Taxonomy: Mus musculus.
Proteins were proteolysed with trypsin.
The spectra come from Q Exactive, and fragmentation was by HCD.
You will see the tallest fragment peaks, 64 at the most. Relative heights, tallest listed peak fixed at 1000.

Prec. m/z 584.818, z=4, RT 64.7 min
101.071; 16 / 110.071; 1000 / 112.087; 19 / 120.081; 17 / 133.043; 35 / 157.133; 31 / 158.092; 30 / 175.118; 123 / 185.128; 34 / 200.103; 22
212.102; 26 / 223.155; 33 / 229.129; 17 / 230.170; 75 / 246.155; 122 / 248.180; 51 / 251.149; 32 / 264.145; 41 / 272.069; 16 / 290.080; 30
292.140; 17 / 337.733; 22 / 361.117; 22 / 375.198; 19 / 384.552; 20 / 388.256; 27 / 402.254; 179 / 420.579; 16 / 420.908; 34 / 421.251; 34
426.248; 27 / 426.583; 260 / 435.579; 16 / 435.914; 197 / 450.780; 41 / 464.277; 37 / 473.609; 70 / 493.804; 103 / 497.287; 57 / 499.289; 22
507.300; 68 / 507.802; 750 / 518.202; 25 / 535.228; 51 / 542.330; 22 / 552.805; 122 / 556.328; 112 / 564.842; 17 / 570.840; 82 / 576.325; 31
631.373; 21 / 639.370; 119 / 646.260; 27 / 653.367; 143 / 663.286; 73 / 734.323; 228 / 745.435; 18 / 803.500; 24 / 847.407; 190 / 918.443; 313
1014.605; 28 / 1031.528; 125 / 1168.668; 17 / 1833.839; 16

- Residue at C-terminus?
  It is arginine (R).

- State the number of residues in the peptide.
  Residue count: 17.

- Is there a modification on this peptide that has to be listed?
  The answer is yes: a TMT 6/10/11-plex tag on the N-terminus, a TMT 6/10/11-plex tag on K2 and carbamidomethylation on C14.

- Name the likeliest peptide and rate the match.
  1) [+229.1629]-SK[+229.1629]EPNPGHLAIAQC[+57.0215]EAR (very high, 99%)

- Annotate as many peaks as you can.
  175.118 is y1, 246.155 is y2, 375.198 is y3, 535.228 is y4, 663.286 is y5, 734.323 is y6, 847.407 is y7, 918.443 is y8, 1031.528 is y9, 337.733 is b2 2+, 803.500 is b3, 402.254 is b3 2+, 450.780 is b4 2+, 1014.605 is b5, 507.802 is b5 2+, 556.328 is b6 2+, 1168.668 is b7, 653.367 is b8 2+, 435.914 is b8 3+, 473.609 is b9 3+, 745.435 is b10 2+, 497.287 is b10 3+, 158.092 is y1-NH3, 229.129 is y2-NH3, 518.202 is y4-NH3, 646.260 is y5-NH3, 499.289 is b5-NH3 2+, 576.325 is b7-NH3 2+, 157.133 is internal LA-CO, 185.128 is internal LA, 200.103 is internal AQ, 212.102 is internal PN, 223.155 is internal HL-CO, 251.149 is internal HL, 272.069 is internal C[+57.0215]E-H2O, 290.080 is internal C[+57.0215]E, 292.140 is internal PGH, 361.117 is internal C[+57.0215]EA, 101.071 is immonium Q, 110.071 is immonium H, 112.087 is immonium R-NH3, 133.043 is immonium C(cam), 230.170 is cleaved tag

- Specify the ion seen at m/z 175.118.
  You are looking at y1 at m/z 175.118, which corresponds to the last residue (R), charge 1+.

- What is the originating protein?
  NAD-dependent protein deacylase sirtuin-5, mitochondrial (Sirt5, Q8K2C6), residues 111 to 127.

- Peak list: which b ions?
  b2, b3, b4, b5, b6, b7, b8, b9 and b10.

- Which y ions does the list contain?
  y1, y2, y3, y4, y5, y6, y7, y8 and y9.